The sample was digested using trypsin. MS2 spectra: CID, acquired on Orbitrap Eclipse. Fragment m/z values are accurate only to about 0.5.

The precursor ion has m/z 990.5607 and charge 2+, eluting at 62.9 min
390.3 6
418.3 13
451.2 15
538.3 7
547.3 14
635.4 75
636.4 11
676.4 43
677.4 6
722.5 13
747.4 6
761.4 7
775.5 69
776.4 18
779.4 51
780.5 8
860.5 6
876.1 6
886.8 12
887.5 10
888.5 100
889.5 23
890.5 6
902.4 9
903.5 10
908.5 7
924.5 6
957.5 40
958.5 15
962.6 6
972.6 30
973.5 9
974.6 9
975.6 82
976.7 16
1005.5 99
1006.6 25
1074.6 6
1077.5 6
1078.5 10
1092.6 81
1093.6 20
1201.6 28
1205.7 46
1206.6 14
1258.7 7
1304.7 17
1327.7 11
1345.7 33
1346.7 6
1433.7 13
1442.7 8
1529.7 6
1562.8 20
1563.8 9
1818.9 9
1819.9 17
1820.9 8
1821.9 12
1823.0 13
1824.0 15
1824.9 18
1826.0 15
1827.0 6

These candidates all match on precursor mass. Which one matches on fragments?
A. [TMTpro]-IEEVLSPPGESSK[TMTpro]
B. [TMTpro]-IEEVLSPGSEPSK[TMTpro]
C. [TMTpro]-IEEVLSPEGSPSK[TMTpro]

Select C ([TMTpro]-IEEVLSPEGSPSK[TMTpro]). Compare the matched b and y ions: 17 for A, 19 for B and 23 for C.

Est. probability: 99%
Assigned peaks: 390.3 a1 | 418.3 b1 | 451.2 y1 | 538.3 y2 | 547.3 b2 | 635.4 y3 | 636.4 y3 13C | 676.4 b3 | 677.4 b3 13C | 722.5 y4 | 747.4 a4 | 761.4 y5-H2O | 775.5 b4 | 776.4 b4 13C | 779.4 y5 | 780.5 y5 13C | 860.5 a5 | 888.5 b5 | 889.5 b5 13C | 908.5 y6 | 957.5 b6-H2O | 958.5 b6-H2O 13C | 975.6 b6 | 976.7 b6 13C | 1005.5 y7 | 1006.6 y7 13C | 1074.6 y8-H2O | 1092.6 y8 | 1093.6 y8 13C | 1201.6 b8 | 1205.7 y9 | 1206.6 y9 13C | 1258.7 b9 | 1304.7 y10 | 1327.7 b10-H2O | 1345.7 b10 | 1346.7 b10 13C | 1433.7 y11 | 1442.7 b11 | 1529.7 b12 | 1562.8 y12 | 1563.8 y12 13C